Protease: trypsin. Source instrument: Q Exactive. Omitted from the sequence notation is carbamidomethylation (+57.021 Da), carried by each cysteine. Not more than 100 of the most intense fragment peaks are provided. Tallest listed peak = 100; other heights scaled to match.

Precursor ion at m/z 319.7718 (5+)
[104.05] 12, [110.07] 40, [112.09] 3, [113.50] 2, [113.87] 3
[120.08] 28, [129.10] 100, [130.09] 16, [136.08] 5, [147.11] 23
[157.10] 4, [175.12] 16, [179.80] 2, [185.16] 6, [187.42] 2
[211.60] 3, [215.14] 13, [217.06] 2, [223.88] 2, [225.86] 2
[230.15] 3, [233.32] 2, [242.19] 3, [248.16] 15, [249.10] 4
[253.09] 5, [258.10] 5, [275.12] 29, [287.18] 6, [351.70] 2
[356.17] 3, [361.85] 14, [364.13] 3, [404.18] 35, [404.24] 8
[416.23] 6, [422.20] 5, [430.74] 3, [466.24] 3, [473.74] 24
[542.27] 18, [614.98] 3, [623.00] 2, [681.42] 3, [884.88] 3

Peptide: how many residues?
The peptide has 14 residues.

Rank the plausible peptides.
IGVLEHDEEKGGRR
P(correct): 0.99
Could also be: nothing close

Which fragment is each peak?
{"imm H": 110.07, "imm R-NH3": 112.09, "y3+++": 130.09, "y1+": 175.12, "a3+": 242.19, "y5++": 287.18, "y6++": 351.70, "y9+++": 361.85, "y7++": 416.23, "y8++": 473.74, "y9++": 542.27}

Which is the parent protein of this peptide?
40S ribosomal protein S19 (NCU07826, Q7SBD8), residues 111 to 124.

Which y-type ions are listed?
y1, y3, y5, y6, y7, y8 and y9.